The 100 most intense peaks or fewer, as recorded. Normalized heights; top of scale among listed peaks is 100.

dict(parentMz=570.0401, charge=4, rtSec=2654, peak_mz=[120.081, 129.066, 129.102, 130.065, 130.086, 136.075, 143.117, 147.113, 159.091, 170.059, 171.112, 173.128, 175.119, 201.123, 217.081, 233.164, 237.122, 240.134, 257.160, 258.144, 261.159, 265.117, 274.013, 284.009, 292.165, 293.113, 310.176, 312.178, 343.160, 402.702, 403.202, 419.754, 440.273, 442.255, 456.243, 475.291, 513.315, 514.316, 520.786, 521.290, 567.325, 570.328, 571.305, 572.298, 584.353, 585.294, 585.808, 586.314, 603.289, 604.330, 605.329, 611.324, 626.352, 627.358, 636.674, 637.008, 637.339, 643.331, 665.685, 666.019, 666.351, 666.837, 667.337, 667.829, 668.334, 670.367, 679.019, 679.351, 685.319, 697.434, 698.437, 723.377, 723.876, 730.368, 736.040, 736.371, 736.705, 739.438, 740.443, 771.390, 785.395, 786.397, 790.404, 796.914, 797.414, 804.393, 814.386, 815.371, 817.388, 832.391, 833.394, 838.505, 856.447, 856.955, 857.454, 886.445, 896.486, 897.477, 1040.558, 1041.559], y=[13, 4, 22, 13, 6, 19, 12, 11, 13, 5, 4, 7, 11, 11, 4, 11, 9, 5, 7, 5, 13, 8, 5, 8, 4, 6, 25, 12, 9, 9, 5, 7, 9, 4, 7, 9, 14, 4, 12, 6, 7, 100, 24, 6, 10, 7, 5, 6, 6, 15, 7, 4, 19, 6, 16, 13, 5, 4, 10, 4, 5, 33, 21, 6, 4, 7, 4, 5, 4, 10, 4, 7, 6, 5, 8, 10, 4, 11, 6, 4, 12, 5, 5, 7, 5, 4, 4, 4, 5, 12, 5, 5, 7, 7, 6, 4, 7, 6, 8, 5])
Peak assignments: 175.119 y1 +R, 312.178 y2 +H, 440.273 y3 +K, 626.352 y4 +W, 739.438 y5 +L, 838.505 y6 +V, 419.754 y6²⁺, 1040.558 y8 +SD, 520.786 y8²⁺, 666.837 y10²⁺ +YE, 723.377 y11²⁺ +I, 796.914 y12²⁺ +F, 679.019 y16³⁺, 736.040 y18³⁺ +GN, 129.066 b2 +AG, 685.319 b7, 832.391 b8 +F, 814.386 b8-H2O, 815.371 b8-NH3, 817.388 b15-H2O²⁺, 120.081 imm. F, 136.075 imm. Y, 159.091 imm. W, 521.290 y8²⁺ iso1, 627.358 y4 iso1, 667.337 y10²⁺ iso1, 679.351 y16³⁺ iso1, 723.876 y11²⁺ iso1, 736.371 y18³⁺ iso1, 736.705 y18³⁺ iso2, 740.443 y5 iso1, 797.414 y12²⁺ iso1, 833.394 b8 iso1, 1041.559 y8 iso1
Proposed sequence: AGNDAQKFIYESDVLWKHR
How sure: 99%
Modified residues: none
Formula: C103H153N29O30
Bond coverage: 13 of 18
Protein: Nicotinamide/nicotinic acid mononucleotide adenylyltransferase 1 (NMNAT1, Q9HAN9)
Location: 189-207
Taxon: Homo sapiens
Residues the ladder does not order: D4-K7, Y10-E11, S12-D13

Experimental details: Species sampled: Homo sapiens. enzyme=trypsin. For these spectra the fragmentation method was HCD.